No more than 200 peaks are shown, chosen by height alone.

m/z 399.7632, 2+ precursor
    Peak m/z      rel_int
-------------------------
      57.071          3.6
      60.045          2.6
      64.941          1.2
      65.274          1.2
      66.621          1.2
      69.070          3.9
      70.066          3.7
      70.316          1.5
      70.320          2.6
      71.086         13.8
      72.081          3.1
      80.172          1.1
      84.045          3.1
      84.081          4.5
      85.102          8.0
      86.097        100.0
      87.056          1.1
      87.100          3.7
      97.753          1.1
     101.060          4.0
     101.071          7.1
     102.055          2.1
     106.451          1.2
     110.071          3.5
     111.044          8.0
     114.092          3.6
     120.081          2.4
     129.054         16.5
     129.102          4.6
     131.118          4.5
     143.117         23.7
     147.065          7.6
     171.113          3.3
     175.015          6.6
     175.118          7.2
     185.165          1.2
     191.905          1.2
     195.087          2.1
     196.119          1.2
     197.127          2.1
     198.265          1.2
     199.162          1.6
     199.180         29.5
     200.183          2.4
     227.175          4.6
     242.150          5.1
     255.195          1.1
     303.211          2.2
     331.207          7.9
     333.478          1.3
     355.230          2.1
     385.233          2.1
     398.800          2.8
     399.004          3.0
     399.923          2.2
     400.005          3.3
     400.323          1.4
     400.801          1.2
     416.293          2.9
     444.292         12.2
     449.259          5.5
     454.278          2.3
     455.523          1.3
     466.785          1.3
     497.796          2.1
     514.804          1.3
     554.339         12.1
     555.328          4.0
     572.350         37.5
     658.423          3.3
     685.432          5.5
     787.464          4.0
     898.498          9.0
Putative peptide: LLQLGVR
Certainty: 0.99
Elemental formula: C36H67N11O9
Monoisotopic mass: 797.5123 Da
Error: -0.6 ppm
Backbone bonds with an ion: 5 of 6
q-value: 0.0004
Source protein: DUF4836 family protein (SAMN05444388_108131, A0A1M5RH16)
Protein's organism: Flavobacterium johnsoniae
Measured neutral mass: 797.512 Da
Assignments: 175.118: y1, 331.207: y3, 444.292: y4, 572.350: y5, 685.432: y6, 227.175: b2, 355.230: b3, 555.328: y5-NH3, 199.180: a2, 143.117: internal-LG-CO, 171.113: internal-LG, 242.150: internal-LQ, 72.081: imm(V), 84.045: imm(Q-NH3), 86.097: imm(L/I), 101.071: imm(Q), 87.100: imm(L/I) iso1, 200.183: a2 iso1

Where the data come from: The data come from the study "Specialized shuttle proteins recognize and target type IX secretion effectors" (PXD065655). Sample species: Flavobacterium johnsoniae. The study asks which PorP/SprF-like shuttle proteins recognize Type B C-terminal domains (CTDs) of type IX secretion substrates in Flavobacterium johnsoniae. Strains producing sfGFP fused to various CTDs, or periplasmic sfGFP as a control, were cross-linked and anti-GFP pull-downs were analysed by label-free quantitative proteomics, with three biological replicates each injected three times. Protein digestion was performed with trypsin. Instrument used: Q Exactive Plus. These are deconvoluted peaks, so an ion of higher charge, the precursor included, can appear at its 1+ m/z.